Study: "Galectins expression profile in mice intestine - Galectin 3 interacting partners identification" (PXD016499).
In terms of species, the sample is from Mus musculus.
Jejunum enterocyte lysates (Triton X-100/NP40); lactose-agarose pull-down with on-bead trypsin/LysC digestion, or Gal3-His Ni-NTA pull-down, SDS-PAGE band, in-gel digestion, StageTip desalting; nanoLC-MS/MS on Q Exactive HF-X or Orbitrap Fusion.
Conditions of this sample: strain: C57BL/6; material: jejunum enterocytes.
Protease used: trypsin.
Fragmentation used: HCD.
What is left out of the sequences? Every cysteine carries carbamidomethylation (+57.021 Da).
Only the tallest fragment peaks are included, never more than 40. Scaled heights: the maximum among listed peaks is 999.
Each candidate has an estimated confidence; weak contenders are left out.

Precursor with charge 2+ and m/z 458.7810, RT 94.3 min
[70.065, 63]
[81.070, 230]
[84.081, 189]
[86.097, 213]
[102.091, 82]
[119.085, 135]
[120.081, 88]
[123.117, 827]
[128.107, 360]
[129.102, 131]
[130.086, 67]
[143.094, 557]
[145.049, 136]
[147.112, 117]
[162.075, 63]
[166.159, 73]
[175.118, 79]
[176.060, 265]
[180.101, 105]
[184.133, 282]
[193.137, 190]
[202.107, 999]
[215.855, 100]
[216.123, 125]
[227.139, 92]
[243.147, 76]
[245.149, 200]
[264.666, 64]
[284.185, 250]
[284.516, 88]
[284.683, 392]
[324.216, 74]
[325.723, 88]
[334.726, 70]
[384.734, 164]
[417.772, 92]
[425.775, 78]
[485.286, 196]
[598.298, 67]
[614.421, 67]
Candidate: (+42.01)-LM(+15.99)LLQIK, 30%
Peak identities: 84.081 imm(K-NH3) | 86.097 imm(L/I) | 128.107 a1 | 129.102 y1-H2O | 130.086 y1-NH3 | 147.112 y1 | 614.421 y5